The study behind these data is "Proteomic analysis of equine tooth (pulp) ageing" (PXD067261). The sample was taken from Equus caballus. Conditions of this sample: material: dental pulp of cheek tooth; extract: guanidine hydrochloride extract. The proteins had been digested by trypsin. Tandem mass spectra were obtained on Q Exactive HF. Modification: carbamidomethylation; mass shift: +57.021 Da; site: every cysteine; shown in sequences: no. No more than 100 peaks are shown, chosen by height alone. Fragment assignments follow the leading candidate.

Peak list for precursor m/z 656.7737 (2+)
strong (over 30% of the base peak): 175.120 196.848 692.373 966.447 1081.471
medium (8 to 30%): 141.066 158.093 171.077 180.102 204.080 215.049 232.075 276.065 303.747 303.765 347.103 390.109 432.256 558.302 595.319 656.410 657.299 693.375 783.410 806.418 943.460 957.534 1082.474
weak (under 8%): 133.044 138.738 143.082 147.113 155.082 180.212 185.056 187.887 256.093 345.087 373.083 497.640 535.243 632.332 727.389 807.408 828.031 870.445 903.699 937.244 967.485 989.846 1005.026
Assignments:
133.04	imm. C(cam)
158.09	y1-NH3+
175.12	y1+
204.08	a2+
232.08	b2+
276.07	int(CD)
347.10	b3+
390.11	int(DCN)
432.26	y4+
595.32	y5+
692.37	y6+
693.38	y6+ isotope
806.42	y7+
966.45	y8+
1081.47	y9+
1082.47	y9+ isotope
Suggested sequence: ACDCNPYGTVR
Assignment confidence: very high
Calculated mass: 1311.5336 Da | Mass error: -0.6 ppm | Explained intensity: 54% | Cleavages seen: 7 of 10 | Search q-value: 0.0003 | Taxon: Equus caballus | Observed mass: 1311.533 Da | Order not fixed by the main ion series: A1-C2, G8-V10